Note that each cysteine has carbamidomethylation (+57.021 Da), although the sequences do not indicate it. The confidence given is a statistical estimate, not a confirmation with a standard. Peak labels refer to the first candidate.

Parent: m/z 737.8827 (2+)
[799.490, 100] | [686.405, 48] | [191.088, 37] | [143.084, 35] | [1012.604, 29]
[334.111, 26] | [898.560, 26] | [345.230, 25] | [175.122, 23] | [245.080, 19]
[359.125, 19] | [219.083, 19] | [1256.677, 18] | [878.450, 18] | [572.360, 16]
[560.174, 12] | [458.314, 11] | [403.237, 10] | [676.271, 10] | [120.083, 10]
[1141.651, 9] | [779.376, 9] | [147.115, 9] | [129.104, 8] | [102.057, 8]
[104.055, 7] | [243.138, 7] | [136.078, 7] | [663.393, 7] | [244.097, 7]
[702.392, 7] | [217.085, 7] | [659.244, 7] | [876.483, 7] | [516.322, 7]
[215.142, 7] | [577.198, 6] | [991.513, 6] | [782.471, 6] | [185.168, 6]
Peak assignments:
  175.122 y1
  345.230 y3
  458.314 y4
  572.360 y5
  686.405 y6
  799.490 y7
  898.560 y8
  1012.604 y9
  1141.651 y10
  1256.677 y11
  219.083 b2
  334.111 b3
  577.198 b5
  676.271 b6
  560.174 b5-NH3
  659.244 b6-NH3
  191.088 a2
  217.085 internal-DE-CO
  244.097 internal-EN
  245.080 internal-DE
  359.125 internal-DEN
  102.057 E immonium
  104.055 M immonium
Shortlist:
1. SMDENVLNNLGIR (0.99)
Mods: none
Chemical formula: C60H103N19O22S
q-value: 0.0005
Source protein: Potassium uptake protein (ktrC, A0A1D2LBG0)
Species: Brochothrix thermosphacta

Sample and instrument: Enzyme used for proteolysis: trypsin. Tandem mass spectra were obtained on Q Exactive HF-X by means of HCD fragmentation.